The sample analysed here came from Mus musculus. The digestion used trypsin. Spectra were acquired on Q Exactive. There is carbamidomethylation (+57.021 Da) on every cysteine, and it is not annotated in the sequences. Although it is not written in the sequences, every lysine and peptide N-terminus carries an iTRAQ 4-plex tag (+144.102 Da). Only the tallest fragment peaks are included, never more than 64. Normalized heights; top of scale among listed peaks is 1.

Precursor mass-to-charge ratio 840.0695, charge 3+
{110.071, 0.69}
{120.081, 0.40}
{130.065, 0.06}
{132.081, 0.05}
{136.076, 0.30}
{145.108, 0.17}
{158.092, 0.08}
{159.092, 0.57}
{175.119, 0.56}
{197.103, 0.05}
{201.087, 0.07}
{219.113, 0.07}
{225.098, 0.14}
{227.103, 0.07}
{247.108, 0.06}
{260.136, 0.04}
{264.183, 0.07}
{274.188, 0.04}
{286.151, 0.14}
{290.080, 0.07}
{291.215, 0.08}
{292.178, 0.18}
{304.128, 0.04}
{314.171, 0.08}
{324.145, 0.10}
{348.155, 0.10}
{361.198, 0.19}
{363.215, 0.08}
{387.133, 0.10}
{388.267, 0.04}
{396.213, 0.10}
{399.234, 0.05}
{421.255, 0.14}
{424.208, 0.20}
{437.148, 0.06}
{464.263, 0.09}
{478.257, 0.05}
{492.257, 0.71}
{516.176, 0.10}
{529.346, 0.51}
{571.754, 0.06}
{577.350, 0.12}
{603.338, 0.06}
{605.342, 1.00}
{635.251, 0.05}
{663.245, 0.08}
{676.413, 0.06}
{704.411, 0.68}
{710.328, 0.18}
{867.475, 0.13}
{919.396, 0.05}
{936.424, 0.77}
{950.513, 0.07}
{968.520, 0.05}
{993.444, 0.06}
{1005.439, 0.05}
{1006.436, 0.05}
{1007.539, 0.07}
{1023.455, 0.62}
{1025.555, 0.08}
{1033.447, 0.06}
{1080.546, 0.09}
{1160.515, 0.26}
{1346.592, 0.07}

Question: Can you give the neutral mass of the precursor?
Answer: A neutral mass of 2517.187 Da follows from (m/z − 1.00728) × 3.

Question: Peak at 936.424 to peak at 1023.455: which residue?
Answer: Observed difference: 87.031. Matching residue: serine (S). Residue mass: 87.032.

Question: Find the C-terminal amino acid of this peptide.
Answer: R, arginine.

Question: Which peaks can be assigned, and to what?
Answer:
ion	m/z
y1	175.119
y2	274.188
y3	421.255
y5	710.328
y7	936.424
y8	1023.455
y9	1160.515
y10	1346.592
b1	292.178
b2	363.215
b3	492.257
b4	605.342
b5	704.411
b6	867.475
b7	968.520
y1-NH3	158.092
y7-NH3	919.396
y8-H2O	1005.439
y8-NH3	1006.436
y9-H2O 2+	571.754
b7-H2O	950.513
b8-H2O	1007.539
a1	264.183
a3	464.263
a4	577.350
a5	676.413
internal HS-CO	197.103
internal AE	201.087
internal HS	225.098
internal PE	227.103
internal EC	290.080
internal AEL	314.171
internal WH	324.145
internal PEC	387.133
internal CEF	437.148
internal PECE	516.176
internal PECEF	663.245
immonium H	110.071
immonium F	120.081
immonium Y	136.076
immonium W	159.092
tag ion	145.108

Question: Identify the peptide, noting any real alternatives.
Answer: FAELVYTGFWHSPECEFVR, confident, 99%

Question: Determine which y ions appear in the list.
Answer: y1, y2, y3, y5, y7, y8, y9 and y10.

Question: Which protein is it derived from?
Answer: Argininosuccinate synthase (Ass1, P16460), residues 317 to 335.